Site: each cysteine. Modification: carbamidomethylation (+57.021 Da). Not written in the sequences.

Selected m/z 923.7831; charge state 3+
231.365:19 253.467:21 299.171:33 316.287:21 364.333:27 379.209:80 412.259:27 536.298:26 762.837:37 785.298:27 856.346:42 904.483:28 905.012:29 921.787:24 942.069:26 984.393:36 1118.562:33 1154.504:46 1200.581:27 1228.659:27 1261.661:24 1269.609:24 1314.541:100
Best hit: GLGAIVYITEIDPICGLQACMDGFR, 90%
Modified residues: only the fixed ones; Theoretical neutral mass: 2768.3336 Da; Error: -2.2 ppm; Matched intensity: 55%; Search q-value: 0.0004; Source protein: Adenosylhomocysteinase (NEMVEDRAFT_v1g192745, A7SRK8); Species: Nematostella vectensis; Observed mass: 2768.327 Da; Stretches of unproven order: G1-A4, V6-D12, P13-I14, G16-L17, C20-D22, G23-R25
Ions assigned:
231.365 19 ?
253.467 21 ?
299.171 33 b4
316.287 21 ?
364.333 27 ?
379.209 80 y3
412.259 27 b5
536.298 26 ?
762.837 37 y13²⁺
785.298 27 y6
856.346 42 y7
904.483 28 ?
905.012 29 ?
921.787 24 ?
942.069 26 ?
984.393 36 y8
1118.562 33 ?
1154.504 46 y10
1200.581 27 ?
1228.659 27 ?
1261.661 24 ?
1269.609 24 ?
1314.541 100 y11

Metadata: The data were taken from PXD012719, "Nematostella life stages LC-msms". Origin (species): Nematostella vectensis. Proteolytic enzyme: trypsin. How were the spectra acquired? On Q Exactive, using HCD.